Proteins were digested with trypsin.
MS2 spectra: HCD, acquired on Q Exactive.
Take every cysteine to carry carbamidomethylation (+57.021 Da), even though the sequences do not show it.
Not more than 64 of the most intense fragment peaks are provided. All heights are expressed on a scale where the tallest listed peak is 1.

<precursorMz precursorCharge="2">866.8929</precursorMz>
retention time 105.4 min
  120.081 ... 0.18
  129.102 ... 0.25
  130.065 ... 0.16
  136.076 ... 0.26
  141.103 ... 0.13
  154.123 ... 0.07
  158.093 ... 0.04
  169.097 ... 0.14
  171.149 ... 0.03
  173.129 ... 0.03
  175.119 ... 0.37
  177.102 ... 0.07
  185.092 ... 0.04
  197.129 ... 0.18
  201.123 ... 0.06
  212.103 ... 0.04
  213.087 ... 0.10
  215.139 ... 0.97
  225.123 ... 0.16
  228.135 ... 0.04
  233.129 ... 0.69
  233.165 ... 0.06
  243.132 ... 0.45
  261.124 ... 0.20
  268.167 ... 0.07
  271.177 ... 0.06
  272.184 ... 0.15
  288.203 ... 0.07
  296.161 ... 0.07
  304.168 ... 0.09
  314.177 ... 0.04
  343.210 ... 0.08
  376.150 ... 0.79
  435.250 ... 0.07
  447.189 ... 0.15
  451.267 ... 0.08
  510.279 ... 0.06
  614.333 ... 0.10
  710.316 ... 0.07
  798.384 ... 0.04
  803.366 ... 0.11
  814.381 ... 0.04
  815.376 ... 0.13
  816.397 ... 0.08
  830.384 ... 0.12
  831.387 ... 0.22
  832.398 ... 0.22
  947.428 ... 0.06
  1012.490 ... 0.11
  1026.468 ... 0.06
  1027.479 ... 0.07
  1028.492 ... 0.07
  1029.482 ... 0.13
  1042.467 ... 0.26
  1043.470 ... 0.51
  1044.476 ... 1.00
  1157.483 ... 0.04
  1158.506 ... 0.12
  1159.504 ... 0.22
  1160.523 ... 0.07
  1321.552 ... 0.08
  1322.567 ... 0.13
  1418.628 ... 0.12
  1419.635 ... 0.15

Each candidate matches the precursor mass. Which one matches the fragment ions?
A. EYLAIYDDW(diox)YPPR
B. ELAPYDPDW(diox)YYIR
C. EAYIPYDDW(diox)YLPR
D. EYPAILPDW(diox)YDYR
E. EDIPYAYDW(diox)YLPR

Candidate B. In terms of matched b and y ions, the counts are 1 for A, 13 for B, 2 for C, 2 for D and 2 for E.

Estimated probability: 0.90
Annotation:
  136.076 imm Y
  141.103 internal-AP-CO
  158.093 y1-NH3
  169.097 internal-AP
  175.119 y1
  185.092 internal-DP-CO
  213.087 internal-DP
  215.139 a2
  225.123 b2-H2O
  233.129 internal-PY-CO
  243.132 b2
  261.124 internal-PY
  271.177 y2-NH3
  288.203 y2
  296.161 b3-H2O
  314.177 b3
  376.150 internal-PYD
  447.189 internal-APYD
  451.267 y3
  614.333 y4
  710.316 y10²⁺
  815.376 y5-NH3
  832.398 y5
  947.428 y6
  1026.468 y7-H2O
  1027.479 y7-H2O 13C
  1044.476 y7
  1159.504 y8
  1322.567 y9
  1419.635 y10